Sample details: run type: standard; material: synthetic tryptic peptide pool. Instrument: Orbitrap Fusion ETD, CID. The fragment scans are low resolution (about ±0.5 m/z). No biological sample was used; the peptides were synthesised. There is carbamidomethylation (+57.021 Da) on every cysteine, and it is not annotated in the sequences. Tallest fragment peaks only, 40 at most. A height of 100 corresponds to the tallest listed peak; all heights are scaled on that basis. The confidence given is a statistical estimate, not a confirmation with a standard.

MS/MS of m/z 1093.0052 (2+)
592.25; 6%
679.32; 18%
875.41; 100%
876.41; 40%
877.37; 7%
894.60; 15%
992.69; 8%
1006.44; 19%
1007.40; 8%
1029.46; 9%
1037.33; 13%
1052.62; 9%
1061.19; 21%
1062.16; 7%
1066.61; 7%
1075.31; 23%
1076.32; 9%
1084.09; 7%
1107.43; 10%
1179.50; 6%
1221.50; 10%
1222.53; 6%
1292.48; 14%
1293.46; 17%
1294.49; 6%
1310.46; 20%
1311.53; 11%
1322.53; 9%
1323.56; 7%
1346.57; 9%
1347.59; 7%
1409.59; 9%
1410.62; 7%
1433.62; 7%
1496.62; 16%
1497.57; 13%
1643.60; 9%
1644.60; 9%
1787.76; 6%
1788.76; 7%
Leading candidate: WIEIM[+15.9949]SSTNTMPVSSCTPK
Confidence: confident, 99%
Molecular formula: C92H149N23O32S3
Theoretical neutral mass: 2183.9901 Da
Precursor error: +2.6 ppm
Explained intensity: 70%
Observed mass: 2183.996 Da
Residues whose order the peaks leave open: W1-I4, P12-V13, S15-K19
Fragment ions:
592.25; 6% "y5"
679.32; 18% "y6"
875.41; 100% "y8"
876.41; 40% "y8+i"
877.37; 7% "unassigned"
894.60; 15% "unassigned"
992.69; 8% "unassigned"
1006.44; 19% "y9"
1007.40; 8% "y9+i"
1029.46; 9% "unassigned"
1037.33; 13% "unassigned"
1052.62; 9% "unassigned"
1061.19; 21% "unassigned"
1062.16; 7% "unassigned"
1066.61; 7% "unassigned"
1075.31; 23% "unassigned"
1076.32; 9% "unassigned"
1084.09; 7% "prec-H2O²⁺"
1107.43; 10% "y10"
1179.50; 6% "b10"
1221.50; 10% "y11"
1222.53; 6% "y11+i"
1292.48; 14% "b11-H2O"
1293.46; 17% "b11-NH3"
1294.49; 6% "b11-NH3+i"
1310.46; 20% "b11"
1311.53; 11% "b11+i"
1322.53; 9% "y12"
1323.56; 7% "y12+i"
1346.57; 9% "unassigned"
1347.59; 7% "unassigned"
1409.59; 9% "y13"
1410.62; 7% "y13+i"
1433.62; 7% "unassigned"
1496.62; 16% "y14"
1497.57; 13% "y14+i"
1643.60; 9% "y15"
1644.60; 9% "y15+i"
1787.76; 6% "unassigned"
1788.76; 7% "unassigned"